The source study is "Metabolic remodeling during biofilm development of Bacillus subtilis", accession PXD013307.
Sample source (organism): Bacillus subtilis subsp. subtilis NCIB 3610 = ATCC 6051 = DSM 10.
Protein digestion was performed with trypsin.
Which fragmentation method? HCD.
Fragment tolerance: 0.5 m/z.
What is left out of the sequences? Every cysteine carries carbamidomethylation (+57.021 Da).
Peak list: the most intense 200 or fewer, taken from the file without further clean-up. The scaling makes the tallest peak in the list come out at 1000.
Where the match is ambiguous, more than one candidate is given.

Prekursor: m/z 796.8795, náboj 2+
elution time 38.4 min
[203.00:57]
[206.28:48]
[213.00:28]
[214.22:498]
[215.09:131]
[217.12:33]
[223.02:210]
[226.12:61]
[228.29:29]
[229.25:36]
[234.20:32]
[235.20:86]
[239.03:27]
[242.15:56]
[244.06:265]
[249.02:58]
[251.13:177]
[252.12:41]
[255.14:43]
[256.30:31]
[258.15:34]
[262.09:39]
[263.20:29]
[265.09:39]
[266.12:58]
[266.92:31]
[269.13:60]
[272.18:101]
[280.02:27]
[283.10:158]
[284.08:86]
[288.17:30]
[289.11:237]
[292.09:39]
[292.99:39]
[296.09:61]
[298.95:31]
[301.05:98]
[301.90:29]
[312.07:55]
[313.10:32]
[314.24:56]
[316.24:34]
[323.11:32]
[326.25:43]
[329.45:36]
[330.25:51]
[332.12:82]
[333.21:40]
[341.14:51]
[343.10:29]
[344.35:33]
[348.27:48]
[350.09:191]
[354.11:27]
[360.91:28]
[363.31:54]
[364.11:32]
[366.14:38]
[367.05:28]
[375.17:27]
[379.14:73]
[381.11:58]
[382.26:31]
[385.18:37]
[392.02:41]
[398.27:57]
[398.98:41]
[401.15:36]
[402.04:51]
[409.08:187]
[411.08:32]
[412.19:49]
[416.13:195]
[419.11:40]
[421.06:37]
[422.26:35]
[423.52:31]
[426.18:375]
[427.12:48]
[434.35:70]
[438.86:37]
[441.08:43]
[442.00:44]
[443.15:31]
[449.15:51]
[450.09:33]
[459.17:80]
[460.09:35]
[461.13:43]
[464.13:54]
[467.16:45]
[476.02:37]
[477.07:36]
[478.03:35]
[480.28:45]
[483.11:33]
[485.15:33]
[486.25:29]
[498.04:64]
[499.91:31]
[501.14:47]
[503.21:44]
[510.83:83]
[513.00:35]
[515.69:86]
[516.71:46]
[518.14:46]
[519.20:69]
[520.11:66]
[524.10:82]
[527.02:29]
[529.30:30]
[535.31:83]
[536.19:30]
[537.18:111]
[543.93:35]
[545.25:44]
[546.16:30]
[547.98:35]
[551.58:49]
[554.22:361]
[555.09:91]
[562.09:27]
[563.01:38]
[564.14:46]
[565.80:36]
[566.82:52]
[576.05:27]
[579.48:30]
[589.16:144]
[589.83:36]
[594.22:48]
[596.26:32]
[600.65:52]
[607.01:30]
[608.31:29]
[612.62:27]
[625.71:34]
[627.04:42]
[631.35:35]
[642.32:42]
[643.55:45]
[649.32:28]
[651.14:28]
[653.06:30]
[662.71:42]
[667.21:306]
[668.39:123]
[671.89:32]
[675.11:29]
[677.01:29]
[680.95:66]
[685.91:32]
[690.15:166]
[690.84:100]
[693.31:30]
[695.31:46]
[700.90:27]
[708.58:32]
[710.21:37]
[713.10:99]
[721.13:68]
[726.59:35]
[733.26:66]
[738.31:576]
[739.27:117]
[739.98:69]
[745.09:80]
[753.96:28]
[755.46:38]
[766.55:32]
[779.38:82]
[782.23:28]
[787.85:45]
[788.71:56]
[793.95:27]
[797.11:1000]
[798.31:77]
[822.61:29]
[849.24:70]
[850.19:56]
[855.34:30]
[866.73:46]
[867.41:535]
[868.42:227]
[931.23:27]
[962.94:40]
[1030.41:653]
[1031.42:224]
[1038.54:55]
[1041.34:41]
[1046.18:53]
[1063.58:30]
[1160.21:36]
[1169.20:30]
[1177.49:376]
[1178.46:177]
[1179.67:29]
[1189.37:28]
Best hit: NVSDFYEALQHNR 0.99
Chemical formula: C69H101N21O23; Calculated mass: 1591.7379 Da; Matched intensity: 38%; Backbone bonds with an ion: 11 of 12; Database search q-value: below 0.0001; Protein match: Cell division topological determinant MinJ (minJ, O34375); Residues: 338-350; Species: Bacillus subtilis; Precursor neutral mass: 1591.744 Da; Order not shown by the fragments: N12-R13
Assigned peaks: 289.11 y2 | 426.18 y3 | 554.22 y4 | 667.21 y5 | 738.31 y6 | 867.41 y7 | 434.35 y7^2 | 1030.41 y8 | 515.69 y8^2 | 1177.49 y9 | 739.98 y12^2 | 214.22 b2 | 301.05 b3 | 416.13 b4 | 855.34 b7 | 537.18 y4-NH3 | 649.32 y5-H2O | 283.10 b3-H2O | 545.25 b5-H2O | 427.12 y3+i | 555.09 y4+i | 668.39 y5+i | 739.27 y6+i | 868.42 y7+i | 1031.42 y8+i | 1178.46 y9+i